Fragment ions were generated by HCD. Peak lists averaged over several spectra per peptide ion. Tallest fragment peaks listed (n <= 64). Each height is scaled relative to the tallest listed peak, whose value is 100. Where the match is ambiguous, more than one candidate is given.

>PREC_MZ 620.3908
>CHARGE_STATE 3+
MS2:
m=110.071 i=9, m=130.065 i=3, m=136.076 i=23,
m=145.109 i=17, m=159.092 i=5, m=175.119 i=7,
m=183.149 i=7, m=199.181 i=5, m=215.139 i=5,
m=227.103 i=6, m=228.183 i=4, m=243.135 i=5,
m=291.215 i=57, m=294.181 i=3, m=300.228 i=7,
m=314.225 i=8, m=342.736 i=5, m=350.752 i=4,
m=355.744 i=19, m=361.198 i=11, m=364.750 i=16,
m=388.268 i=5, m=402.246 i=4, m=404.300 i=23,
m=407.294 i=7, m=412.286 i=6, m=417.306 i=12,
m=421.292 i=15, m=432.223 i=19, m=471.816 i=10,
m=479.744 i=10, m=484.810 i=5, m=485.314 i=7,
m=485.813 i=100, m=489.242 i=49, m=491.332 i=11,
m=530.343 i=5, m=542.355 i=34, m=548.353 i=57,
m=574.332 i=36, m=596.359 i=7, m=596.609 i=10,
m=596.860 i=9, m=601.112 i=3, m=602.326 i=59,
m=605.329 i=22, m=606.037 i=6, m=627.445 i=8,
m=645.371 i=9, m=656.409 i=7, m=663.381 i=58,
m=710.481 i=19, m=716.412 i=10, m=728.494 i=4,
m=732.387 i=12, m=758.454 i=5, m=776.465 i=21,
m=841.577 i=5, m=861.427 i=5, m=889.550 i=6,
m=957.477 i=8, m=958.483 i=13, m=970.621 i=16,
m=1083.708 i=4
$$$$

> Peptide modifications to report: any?
Yes, record an iTRAQ 4-plex tag on the N-terminus, an iTRAQ 4-plex tag on K1 and an iTRAQ 4-plex tag on K13.

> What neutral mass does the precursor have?
Neutral mass: 1858.151 Da; formula: (m/z − 1.00728) × 3.

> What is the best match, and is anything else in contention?
  (itraq4)-K(itraq4)PITIELLDGSIK(itraq4) | 99%

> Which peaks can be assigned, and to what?
485.81: b6++ | 663.38: y5+ | 548.35: y4+ | 291.22: y1+ | 542.36: b7++ | 404.30: y2+ | 776.47: y6+ | 710.48: b4-H2O+ | 355.74: b4-H2O++ | 145.11: cleaved tag | 364.75: b4++ | 970.62: b6+ | 421.29: b5++ | 417.31: b1+ | 491.33: y3+ | 645.37: y5-H2O+ | 627.45: b3+ | 314.23: b3++ | 656.41: b9++ | 412.29: b5-H2O++ | 889.55: y7+ | 530.34: y4-H2O+ | 758.45: y6-H2O+ | 243.14: int(IE) | 841.58: b5+ | 215.14: int(IT) | 728.49: b4+ | 1083.71: b7+

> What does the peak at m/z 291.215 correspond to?
The peak at m/z 291.215 is the ion y1+, which here means the last residue (K), charge 1+.